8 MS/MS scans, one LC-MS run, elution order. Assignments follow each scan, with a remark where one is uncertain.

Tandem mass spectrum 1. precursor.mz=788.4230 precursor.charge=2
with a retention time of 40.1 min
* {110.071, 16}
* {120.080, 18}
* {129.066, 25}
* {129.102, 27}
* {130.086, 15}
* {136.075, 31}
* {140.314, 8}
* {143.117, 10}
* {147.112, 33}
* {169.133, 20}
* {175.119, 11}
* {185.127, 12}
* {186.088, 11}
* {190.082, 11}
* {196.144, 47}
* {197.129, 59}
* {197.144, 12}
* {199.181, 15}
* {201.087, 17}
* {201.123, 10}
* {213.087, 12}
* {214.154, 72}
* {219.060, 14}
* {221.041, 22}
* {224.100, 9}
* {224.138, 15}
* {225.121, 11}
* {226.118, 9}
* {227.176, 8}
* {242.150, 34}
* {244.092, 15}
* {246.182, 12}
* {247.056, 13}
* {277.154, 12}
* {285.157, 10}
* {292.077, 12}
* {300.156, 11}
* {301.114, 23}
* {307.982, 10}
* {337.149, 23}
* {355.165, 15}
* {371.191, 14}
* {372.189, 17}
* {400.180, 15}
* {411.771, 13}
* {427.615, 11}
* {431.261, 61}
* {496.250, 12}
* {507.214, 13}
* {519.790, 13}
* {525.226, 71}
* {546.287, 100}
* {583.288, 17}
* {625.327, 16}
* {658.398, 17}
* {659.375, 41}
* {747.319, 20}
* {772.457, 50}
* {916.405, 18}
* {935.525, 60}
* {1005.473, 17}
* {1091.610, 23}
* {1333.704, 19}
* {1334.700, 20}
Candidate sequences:
1) QIENGVYLIN(+0.98)GQVK - 99%
Matched intensity: 56%
Neutral mass: 1574.831 Da
Identified fragments:
* {110.071, 16} n/a
* {120.080, 18} n/a
* {129.066, 25} n/a
* {129.102, 27} y_1-H2O
* {130.086, 15} y_1-NH3
* {136.075, 31} imm Y
* {140.314, 8} n/a
* {143.117, 10} n/a
* {147.112, 33} y_1
* {169.133, 20} n/a
* {175.119, 11} n/a
* {185.127, 12} n/a
* {186.088, 11} int GQ
* {190.082, 11} n/a
* {196.144, 47} n/a
* {197.129, 59} n/a
* {197.144, 12} n/a
* {199.181, 15} int LI-CO
* {201.087, 17} n/a
* {201.123, 10} n/a
* {213.087, 12} n/a
* {214.154, 72} a_2
* {219.060, 14} n/a
* {221.041, 22} n/a
* {224.100, 9} n/a
* {224.138, 15} b_2-H2O
* {225.121, 11} b_2-NH3
* {226.118, 9} n/a
* {227.176, 8} int LI
* {242.150, 34} b_2
* {244.092, 15} int EN
* {246.182, 12} y_2
* {247.056, 13} n/a
* {277.154, 12} int YL
* {285.157, 10} int GQV
* {292.077, 12} n/a
* {300.156, 11} n/a
* {301.114, 23} int ENG
* {307.982, 10} n/a
* {337.149, 23} n/a
* {355.165, 15} n/a
* {371.191, 14} b_3
* {372.189, 17} n/a
* {400.180, 15} int ENGV
* {411.771, 13} n/a
* {427.615, 11} n/a
* {431.261, 61} y_4
* {496.250, 12} n/a
* {507.214, 13} n/a
* {519.790, 13} n/a
* {525.226, 71} b_5-NH3
* {546.287, 100} y_5
* {583.288, 17} n/a
* {625.327, 16} n/a
* {658.398, 17} n/a
* {659.375, 41} y_6
* {747.319, 20} n/a
* {772.457, 50} y_7
* {916.405, 18} n/a
* {935.525, 60} y_8
* {1005.473, 17} n/a
* {1091.610, 23} y_10
* {1333.704, 19} n/a
* {1334.700, 20} y_12

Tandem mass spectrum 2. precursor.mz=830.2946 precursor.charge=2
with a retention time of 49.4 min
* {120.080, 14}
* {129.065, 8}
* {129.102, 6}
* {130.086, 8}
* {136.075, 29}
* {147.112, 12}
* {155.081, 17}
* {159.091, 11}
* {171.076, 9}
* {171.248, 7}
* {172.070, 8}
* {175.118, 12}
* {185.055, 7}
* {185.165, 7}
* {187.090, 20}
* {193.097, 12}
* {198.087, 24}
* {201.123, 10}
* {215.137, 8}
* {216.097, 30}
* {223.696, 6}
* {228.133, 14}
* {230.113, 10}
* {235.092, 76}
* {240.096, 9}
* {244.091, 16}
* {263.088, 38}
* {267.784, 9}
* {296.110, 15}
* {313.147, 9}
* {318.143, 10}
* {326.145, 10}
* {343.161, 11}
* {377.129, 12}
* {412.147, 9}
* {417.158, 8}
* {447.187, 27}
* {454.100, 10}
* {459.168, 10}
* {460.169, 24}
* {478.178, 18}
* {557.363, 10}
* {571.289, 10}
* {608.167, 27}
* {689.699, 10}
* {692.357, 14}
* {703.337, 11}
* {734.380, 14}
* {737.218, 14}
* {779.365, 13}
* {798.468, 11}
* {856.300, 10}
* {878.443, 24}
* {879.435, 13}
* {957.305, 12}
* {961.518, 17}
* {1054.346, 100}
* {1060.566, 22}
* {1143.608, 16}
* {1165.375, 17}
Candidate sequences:
1) C[+45.9877]LNTQPGYEC[+45.9877]YC[+45.9877]K - 90%
Neutral mass: 1658.575 Da
Identified fragments:
* {120.080, 14} n/a
* {129.065, 8} n/a
* {129.102, 6} y_1-H2O
* {130.086, 8} y_1-NH3
* {136.075, 29} imm Y
* {147.112, 12} y_1
* {155.081, 17} int PG
* {159.091, 11} n/a
* {171.076, 9} n/a
* {171.248, 7} n/a
* {172.070, 8} n/a
* {175.118, 12} n/a
* {185.055, 7} n/a
* {185.165, 7} n/a
* {187.090, 20} n/a
* {193.097, 12} n/a
* {198.087, 24} int NT-H2O
* {201.123, 10} n/a
* {215.137, 8} n/a
* {216.097, 30} int NT
* {223.696, 6} n/a
* {228.133, 14} int LN
* {230.113, 10} int TQ
* {235.092, 76} a_2
* {240.096, 9} n/a
* {244.091, 16} n/a
* {263.088, 38} b_2
* {267.784, 9} n/a
* {296.110, 15} y_2
* {313.147, 9} n/a
* {318.143, 10} int PGY
* {326.145, 10} n/a
* {343.161, 11} n/a
* {377.129, 12} b_3
* {412.147, 9} n/a
* {417.158, 8} n/a
* {447.187, 27} int PGYE
* {454.100, 10} n/a
* {459.168, 10} y_3
* {460.169, 24} b_4-H2O
* {478.178, 18} b_4
* {557.363, 10} n/a
* {571.289, 10} n/a
* {608.167, 27} y_4
* {689.699, 10} n/a
* {692.357, 14} n/a
* {703.337, 11} n/a
* {734.380, 14} n/a
* {737.218, 14} y_5
* {779.365, 13} n/a
* {798.468, 11} n/a
* {856.300, 10} n/a
* {878.443, 24} n/a
* {879.435, 13} n/a
* {957.305, 12} y_7
* {961.518, 17} n/a
* {1054.346, 100} y_8
* {1060.566, 22} n/a
* {1143.608, 16} n/a
* {1165.375, 17} y_9-NH3

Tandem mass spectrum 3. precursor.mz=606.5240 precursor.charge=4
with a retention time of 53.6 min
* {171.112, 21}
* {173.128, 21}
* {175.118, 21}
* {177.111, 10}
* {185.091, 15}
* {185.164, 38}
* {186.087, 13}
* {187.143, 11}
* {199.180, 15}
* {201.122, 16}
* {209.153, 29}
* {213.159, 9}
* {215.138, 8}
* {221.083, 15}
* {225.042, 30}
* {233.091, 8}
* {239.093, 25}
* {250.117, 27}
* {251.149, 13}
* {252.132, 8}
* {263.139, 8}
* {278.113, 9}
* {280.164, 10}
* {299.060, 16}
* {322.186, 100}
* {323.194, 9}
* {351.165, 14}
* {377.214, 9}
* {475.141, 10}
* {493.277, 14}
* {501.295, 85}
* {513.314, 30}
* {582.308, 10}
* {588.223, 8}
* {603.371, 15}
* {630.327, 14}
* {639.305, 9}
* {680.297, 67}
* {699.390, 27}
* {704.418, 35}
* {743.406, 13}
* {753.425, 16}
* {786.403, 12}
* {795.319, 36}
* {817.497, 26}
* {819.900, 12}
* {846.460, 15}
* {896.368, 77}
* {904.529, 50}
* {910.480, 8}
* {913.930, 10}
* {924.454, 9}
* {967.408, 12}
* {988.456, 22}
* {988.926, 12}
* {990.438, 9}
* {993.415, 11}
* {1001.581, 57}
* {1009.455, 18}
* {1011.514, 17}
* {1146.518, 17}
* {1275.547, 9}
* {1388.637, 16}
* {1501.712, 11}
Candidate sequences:
1) VANYC[+45.9877]STHLLEHITN[+0.9840]NEDFR - 90%
Protein match: Protein phosphatase 1B (PPM1B, A0A8C0N3R5)
Neutral mass: 2422.067 Da
Identified fragments:
* {171.112, 21} b_2
* {173.128, 21} n/a
* {175.118, 21} y_1
* {177.111, 10} n/a
* {185.091, 15} n/a
* {185.164, 38} n/a
* {186.087, 13} n/a
* {187.143, 11} n/a
* {199.180, 15} n/a
* {201.122, 16} n/a
* {209.153, 29} n/a
* {213.159, 9} n/a
* {215.138, 8} n/a
* {221.083, 15} n/a
* {225.042, 30} n/a
* {233.091, 8} n/a
* {239.093, 25} n/a
* {250.117, 27} n/a
* {251.149, 13} n/a
* {252.132, 8} n/a
* {263.139, 8} n/a
* {278.113, 9} n/a
* {280.164, 10} n/a
* {299.060, 16} n/a
* {322.186, 100} y_2
* {323.194, 9} n/a
* {351.165, 14} n/a
* {377.214, 9} n/a
* {475.141, 10} int C[+45.9877]STH
* {493.277, 14} int HLLE
* {501.295, 85} n/a
* {513.314, 30} n/a
* {582.308, 10} n/a
* {588.223, 8} n/a
* {603.371, 15} n/a
* {630.327, 14} n/a
* {639.305, 9} n/a
* {680.297, 67} y_5
* {699.390, 27} n/a
* {704.418, 35} n/a
* {743.406, 13} n/a
* {753.425, 16} n/a
* {786.403, 12} n/a
* {795.319, 36} y_6
* {817.497, 26} n/a
* {819.900, 12} y_13++
* {846.460, 15} n/a
* {896.368, 77} y_7
* {904.529, 50} n/a
* {910.480, 8} n/a
* {913.930, 10} y_15++
* {924.454, 9} n/a
* {967.408, 12} n/a
* {988.456, 22} n/a
* {988.926, 12} n/a
* {990.438, 9} n/a
* {993.415, 11} n/a
* {1001.581, 57} n/a
* {1009.455, 18} y_8
* {1011.514, 17} n/a
* {1146.518, 17} y_9
* {1275.547, 9} y_10
* {1388.637, 16} y_11
* {1501.712, 11} y_12

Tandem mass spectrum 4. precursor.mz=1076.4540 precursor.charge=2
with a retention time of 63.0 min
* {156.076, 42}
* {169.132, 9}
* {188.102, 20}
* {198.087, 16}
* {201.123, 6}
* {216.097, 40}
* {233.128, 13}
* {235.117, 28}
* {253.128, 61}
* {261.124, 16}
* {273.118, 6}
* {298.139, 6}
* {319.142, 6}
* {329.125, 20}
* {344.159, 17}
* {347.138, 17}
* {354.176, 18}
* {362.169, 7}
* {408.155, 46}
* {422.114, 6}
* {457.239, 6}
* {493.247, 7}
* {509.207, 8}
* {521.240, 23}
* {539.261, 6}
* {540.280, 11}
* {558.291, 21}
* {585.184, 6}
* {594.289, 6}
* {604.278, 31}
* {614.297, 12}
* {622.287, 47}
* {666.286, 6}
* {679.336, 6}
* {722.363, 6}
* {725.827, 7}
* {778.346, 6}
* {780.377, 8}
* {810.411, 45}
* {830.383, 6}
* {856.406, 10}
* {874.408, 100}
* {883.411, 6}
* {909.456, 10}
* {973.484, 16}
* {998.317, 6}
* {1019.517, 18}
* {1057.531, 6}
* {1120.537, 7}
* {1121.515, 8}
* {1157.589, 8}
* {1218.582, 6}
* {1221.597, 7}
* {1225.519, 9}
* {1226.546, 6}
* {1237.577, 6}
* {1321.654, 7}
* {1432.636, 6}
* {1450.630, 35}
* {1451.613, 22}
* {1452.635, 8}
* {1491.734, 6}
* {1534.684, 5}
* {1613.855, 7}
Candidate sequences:
1) NTMC[+45.9877]TGNYTFVPYM[+15.9949]ITPH - 90%
Protein match: mitogen-activated protein kinase kinase kinase (MAP3K5, A0A8C0M897)
Neutral mass: 2150.893 Da
Identified fragments:
* {156.076, 42} y_1
* {169.132, 9} n/a
* {188.102, 20} a_2
* {198.087, 16} b_2-H2O
* {201.123, 6} n/a
* {216.097, 40} b_2
* {233.128, 13} n/a
* {235.117, 28} y_2-H2O
* {253.128, 61} y_2
* {261.124, 16} n/a
* {273.118, 6} int TGN
* {298.139, 6} n/a
* {319.142, 6} a_3
* {329.125, 20} b_3-H2O
* {344.159, 17} n/a
* {347.138, 17} b_3
* {354.176, 18} y_3
* {362.169, 7} n/a
* {408.155, 46} int PYM[+15.9949]
* {422.114, 6} int C[+45.9877]TGN
* {457.239, 6} n/a
* {493.247, 7} n/a
* {509.207, 8} n/a
* {521.240, 23} int PYM[+15.9949]I
* {539.261, 6} n/a
* {540.280, 11} n/a
* {558.291, 21} n/a
* {585.184, 6} n/a
* {594.289, 6} n/a
* {604.278, 31} n/a
* {614.297, 12} y_5
* {622.287, 47} int PYM[+15.9949]IT
* {666.286, 6} n/a
* {679.336, 6} n/a
* {722.363, 6} n/a
* {725.827, 7} n/a
* {778.346, 6} n/a
* {780.377, 8} n/a
* {810.411, 45} y_7-CH4SO
* {830.383, 6} n/a
* {856.406, 10} y_7-H2O
* {874.408, 100} y_7
* {883.411, 6} n/a
* {909.456, 10} n/a
* {973.484, 16} y_8
* {998.317, 6} n/a
* {1019.517, 18} n/a
* {1057.531, 6} n/a
* {1120.537, 7} y_9
* {1121.515, 8} n/a
* {1157.589, 8} y_10-CH4SO
* {1218.582, 6} n/a
* {1221.597, 7} y_10
* {1225.519, 9} n/a
* {1226.546, 6} n/a
* {1237.577, 6} n/a
* {1321.654, 7} n/a
* {1432.636, 6} n/a
* {1450.630, 35} n/a
* {1451.613, 22} n/a
* {1452.635, 8} n/a
* {1491.734, 6} n/a
* {1534.684, 5} n/a
* {1613.855, 7} n/a

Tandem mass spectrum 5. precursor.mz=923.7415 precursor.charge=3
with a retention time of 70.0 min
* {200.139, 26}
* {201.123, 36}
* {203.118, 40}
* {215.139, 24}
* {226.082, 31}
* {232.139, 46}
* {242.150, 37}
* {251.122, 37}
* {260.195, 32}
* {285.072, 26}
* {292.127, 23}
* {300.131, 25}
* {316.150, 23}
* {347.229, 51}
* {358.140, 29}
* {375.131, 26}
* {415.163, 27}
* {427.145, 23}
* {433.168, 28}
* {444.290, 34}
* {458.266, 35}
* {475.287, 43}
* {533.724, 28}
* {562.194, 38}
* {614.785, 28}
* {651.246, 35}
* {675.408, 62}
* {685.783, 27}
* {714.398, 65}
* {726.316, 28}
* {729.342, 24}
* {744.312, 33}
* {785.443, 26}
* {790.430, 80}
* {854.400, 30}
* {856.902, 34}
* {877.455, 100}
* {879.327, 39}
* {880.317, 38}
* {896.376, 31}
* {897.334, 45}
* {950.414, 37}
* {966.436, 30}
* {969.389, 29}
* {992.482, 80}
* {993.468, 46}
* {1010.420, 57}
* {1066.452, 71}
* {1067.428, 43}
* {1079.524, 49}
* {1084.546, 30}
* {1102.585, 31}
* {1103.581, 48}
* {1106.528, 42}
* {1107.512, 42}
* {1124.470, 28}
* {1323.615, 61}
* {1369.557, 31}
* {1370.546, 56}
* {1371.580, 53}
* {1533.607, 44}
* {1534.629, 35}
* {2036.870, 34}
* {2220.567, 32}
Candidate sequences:
1) ESFSM[+15.9949]ANNIILYC[+45.9877]DNN[+0.9840]SDSLQSLK - 85%
2) none of these - 15%
Protein match: mitogen-activated protein kinase kinase kinase (MAP3K5, A0A8C0M897)
Neutral mass: 2768.203 Da
Identified fragments:
* {200.139, 26} n/a
* {201.123, 36} n/a
* {203.118, 40} n/a
* {215.139, 24} n/a
* {226.082, 31} n/a
* {232.139, 46} n/a
* {242.150, 37} n/a
* {251.122, 37} n/a
* {260.195, 32} y_2
* {285.072, 26} n/a
* {292.127, 23} n/a
* {300.131, 25} int ANN
* {316.150, 23} int DSL
* {347.229, 51} y_3
* {358.140, 29} n/a
* {375.131, 26} n/a
* {415.163, 27} n/a
* {427.145, 23} n/a
* {433.168, 28} b_4-H2O
* {444.290, 34} n/a
* {458.266, 35} y_4-NH3
* {475.287, 43} y_4
* {533.724, 28} n/a
* {562.194, 38} n/a
* {614.785, 28} n/a
* {651.246, 35} b_6-H2O
* {675.408, 62} y_6
* {685.783, 27} y_12++
* {714.398, 65} n/a
* {726.316, 28} n/a
* {729.342, 24} n/a
* {744.312, 33} n/a
* {785.443, 26} n/a
* {790.430, 80} y_7
* {854.400, 30} n/a
* {856.902, 34} n/a
* {877.455, 100} y_8
* {879.327, 39} b_8-H2O
* {880.317, 38} b_8-NH3
* {896.376, 31} n/a
* {897.334, 45} b_8
* {950.414, 37} n/a
* {966.436, 30} n/a
* {969.389, 29} n/a
* {992.482, 80} y_9
* {993.468, 46} n/a
* {1010.420, 57} b_9
* {1066.452, 71} n/a
* {1067.428, 43} n/a
* {1079.524, 49} n/a
* {1084.546, 30} n/a
* {1102.585, 31} n/a
* {1103.581, 48} n/a
* {1106.528, 42} y_10
* {1107.512, 42} n/a
* {1124.470, 28} n/a
* {1323.615, 61} n/a
* {1369.557, 31} n/a
* {1370.546, 56} y_12
* {1371.580, 53} n/a
* {1533.607, 44} y_13
* {1534.629, 35} n/a
* {2036.870, 34} n/a
* {2220.567, 32} n/a

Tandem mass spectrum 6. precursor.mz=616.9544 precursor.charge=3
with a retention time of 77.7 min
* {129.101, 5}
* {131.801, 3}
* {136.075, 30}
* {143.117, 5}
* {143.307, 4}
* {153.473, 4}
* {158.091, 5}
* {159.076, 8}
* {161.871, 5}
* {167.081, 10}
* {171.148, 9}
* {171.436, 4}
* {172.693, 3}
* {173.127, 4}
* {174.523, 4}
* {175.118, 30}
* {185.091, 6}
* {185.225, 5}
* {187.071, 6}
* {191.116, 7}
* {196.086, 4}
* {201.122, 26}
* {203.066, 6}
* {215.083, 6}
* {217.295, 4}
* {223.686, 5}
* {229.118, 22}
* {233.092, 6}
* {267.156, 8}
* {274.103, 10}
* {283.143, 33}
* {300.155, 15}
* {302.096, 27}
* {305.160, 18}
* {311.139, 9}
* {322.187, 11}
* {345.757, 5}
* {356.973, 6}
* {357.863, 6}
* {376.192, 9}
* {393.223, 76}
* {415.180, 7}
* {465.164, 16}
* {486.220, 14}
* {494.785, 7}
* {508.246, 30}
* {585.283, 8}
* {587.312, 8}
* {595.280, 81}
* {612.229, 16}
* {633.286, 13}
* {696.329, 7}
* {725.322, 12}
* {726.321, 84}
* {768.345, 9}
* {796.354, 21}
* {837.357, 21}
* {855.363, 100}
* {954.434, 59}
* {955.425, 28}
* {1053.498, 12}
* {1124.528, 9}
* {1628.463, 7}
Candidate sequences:
1) FYN(+0.98)ADIAVVEMSDAFR - 95%
Matched intensity: 77%
Protein match: mitogen-activated protein kinase kinase kinase (MAP3K5, A0A8C0M897)
Neutral mass: 1847.841 Da
Identified fragments:
* {129.101, 5} n/a
* {131.801, 3} n/a
* {136.075, 30} imm Y
* {143.117, 5} n/a
* {143.307, 4} n/a
* {153.473, 4} n/a
* {158.091, 5} y_1-NH3
* {159.076, 8} int N(+0.98)A-CO
* {161.871, 5} n/a
* {167.081, 10} n/a
* {171.148, 9} n/a
* {171.436, 4} n/a
* {172.693, 3} n/a
* {173.127, 4} n/a
* {174.523, 4} n/a
* {175.118, 30} y_1
* {185.091, 6} n/a
* {185.225, 5} n/a
* {187.071, 6} int N(+0.98)A
* {191.116, 7} n/a
* {196.086, 4} n/a
* {201.122, 26} int DI-CO
* {203.066, 6} int SD
* {215.083, 6} n/a
* {217.295, 4} n/a
* {223.686, 5} n/a
* {229.118, 22} int DI
* {233.092, 6} n/a
* {267.156, 8} n/a
* {274.103, 10} int SDA
* {283.143, 33} a_2
* {300.155, 15} int ADI
* {302.096, 27} int N(+0.98)AD
* {305.160, 18} y_2-NH3
* {311.139, 9} b_2
* {322.187, 11} y_2
* {345.757, 5} n/a
* {356.973, 6} n/a
* {357.863, 6} n/a
* {376.192, 9} y_3-NH3
* {393.223, 76} y_3
* {415.180, 7} int N(+0.98)ADI
* {465.164, 16} int YN(+0.98)AD
* {486.220, 14} n/a
* {494.785, 7} n/a
* {508.246, 30} y_4
* {585.283, 8} n/a
* {587.312, 8} n/a
* {595.280, 81} y_5
* {612.229, 16} b_5
* {633.286, 13} n/a
* {696.329, 7} n/a
* {725.322, 12} n/a
* {726.321, 84} y_6
* {768.345, 9} n/a
* {796.354, 21} b_7
* {837.357, 21} y_7-H2O
* {855.363, 100} y_7
* {954.434, 59} y_8
* {955.425, 28} n/a
* {1053.498, 12} y_9
* {1124.528, 9} y_10
* {1628.463, 7} n/a

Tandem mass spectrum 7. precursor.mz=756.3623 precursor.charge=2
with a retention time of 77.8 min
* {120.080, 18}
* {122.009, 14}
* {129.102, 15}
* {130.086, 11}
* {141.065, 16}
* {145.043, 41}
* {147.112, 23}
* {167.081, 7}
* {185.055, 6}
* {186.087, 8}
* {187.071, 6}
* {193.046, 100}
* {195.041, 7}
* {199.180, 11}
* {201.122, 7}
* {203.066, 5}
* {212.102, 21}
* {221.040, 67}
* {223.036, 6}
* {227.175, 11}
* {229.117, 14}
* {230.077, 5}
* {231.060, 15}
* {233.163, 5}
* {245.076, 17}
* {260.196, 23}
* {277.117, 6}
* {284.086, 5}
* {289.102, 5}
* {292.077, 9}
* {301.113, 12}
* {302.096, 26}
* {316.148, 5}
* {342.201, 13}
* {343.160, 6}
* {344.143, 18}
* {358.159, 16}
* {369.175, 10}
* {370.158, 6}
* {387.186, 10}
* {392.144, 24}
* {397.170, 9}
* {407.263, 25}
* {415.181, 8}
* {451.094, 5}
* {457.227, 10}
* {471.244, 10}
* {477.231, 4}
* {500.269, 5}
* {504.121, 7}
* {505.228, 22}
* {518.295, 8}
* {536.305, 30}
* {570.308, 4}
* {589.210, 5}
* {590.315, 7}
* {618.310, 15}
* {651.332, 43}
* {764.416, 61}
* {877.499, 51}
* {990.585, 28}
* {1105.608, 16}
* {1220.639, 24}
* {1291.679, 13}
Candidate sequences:
1) AC[+45.9877]AN[+0.9840]DLLIDEFLK - 90%
Protein match: mitogen-activated protein kinase kinase kinase (MAP3K5, A0A8C0M897)
Neutral mass: 1510.710 Da
Identified fragments:
* {120.080, 18} imm F
* {122.009, 14} n/a
* {129.102, 15} y_1-H2O
* {130.086, 11} y_1-NH3
* {141.065, 16} n/a
* {145.043, 41} n/a
* {147.112, 23} y_1
* {167.081, 7} n/a
* {185.055, 6} n/a
* {186.087, 8} n/a
* {187.071, 6} int AN[+0.9840]
* {193.046, 100} a_2
* {195.041, 7} n/a
* {199.180, 11} int LL-CO
* {201.122, 7} int DL-CO
* {203.066, 5} int N[+0.9840]D-CO
* {212.102, 21} n/a
* {221.040, 67} b_2
* {223.036, 6} n/a
* {227.175, 11} int LL
* {229.117, 14} int DL
* {230.077, 5} n/a
* {231.060, 15} int N[+0.9840]D
* {233.163, 5} n/a
* {245.076, 17} int DE
* {260.196, 23} y_2
* {277.117, 6} int EF
* {284.086, 5} n/a
* {289.102, 5} n/a
* {292.077, 9} b_3
* {301.113, 12} n/a
* {302.096, 26} int AN[+0.9840]D
* {316.148, 5} n/a
* {342.201, 13} int DLL
* {343.160, 6} n/a
* {344.143, 18} int N[+0.9840]DL
* {358.159, 16} int IDE
* {369.175, 10} n/a
* {370.158, 6} n/a
* {387.186, 10} n/a
* {392.144, 24} int DEF
* {397.170, 9} n/a
* {407.263, 25} y_3
* {415.181, 8} int AN[+0.9840]DL
* {451.094, 5} int C[+45.9877]AN[+0.9840]D
* {457.227, 10} int N[+0.9840]DLL
* {471.244, 10} int LIDE
* {477.231, 4} n/a
* {500.269, 5} n/a
* {504.121, 7} b_5-H2O
* {505.228, 22} int IDEF
* {518.295, 8} y_4-H2O
* {536.305, 30} y_4
* {570.308, 4} n/a
* {589.210, 5} n/a
* {590.315, 7} n/a
* {618.310, 15} n/a
* {651.332, 43} y_5
* {764.416, 61} y_6
* {877.499, 51} y_7
* {990.585, 28} y_8
* {1105.608, 16} y_9
* {1220.639, 24} y_10
* {1291.679, 13} y_11

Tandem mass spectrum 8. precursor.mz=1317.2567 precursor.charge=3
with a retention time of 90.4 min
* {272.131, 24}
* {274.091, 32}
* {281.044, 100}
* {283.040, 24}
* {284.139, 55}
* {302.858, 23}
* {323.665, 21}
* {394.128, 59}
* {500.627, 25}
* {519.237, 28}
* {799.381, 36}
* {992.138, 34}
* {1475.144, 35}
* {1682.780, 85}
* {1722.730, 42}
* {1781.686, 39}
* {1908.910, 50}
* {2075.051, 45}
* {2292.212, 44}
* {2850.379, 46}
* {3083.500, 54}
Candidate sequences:
1) C[+45.9877]MLLPWVPADMLDFSSSTPEPPDEHYQAILEENK at M+1 - 55%
2) GGNFGGRSSGPYGGGGQYFAKPRNQGGYGGSSSSSSYGSGR - 15%
3) none of these - 30%
The evidence is split between these peptides.
Neutral mass: 3948.748 Da (M+1 peak)
Identified fragments for the first candidate:
* {272.131, 24} n/a
* {274.091, 32} n/a
* {281.044, 100} b_2
* {283.040, 24} n/a
* {284.139, 55} n/a
* {302.858, 23} n/a
* {323.665, 21} n/a
* {394.128, 59} b_3
* {500.627, 25} n/a
* {519.237, 28} y_4
* {799.381, 36} n/a
* {992.138, 34} n/a
* {1475.144, 35} n/a
* {1682.780, 85} y_14
* {1722.730, 42} n/a
* {1781.686, 39} n/a
* {1908.910, 50} y_16
* {2075.051, 45} n/a
* {2292.212, 44} n/a
* {2850.379, 46} n/a
* {3083.500, 54} n/a

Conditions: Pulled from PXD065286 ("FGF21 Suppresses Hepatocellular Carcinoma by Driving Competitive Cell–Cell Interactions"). The specimen is from Canis lupus familiaris. The digestion used trypsin. Instrument of acquisition: Q Exactive.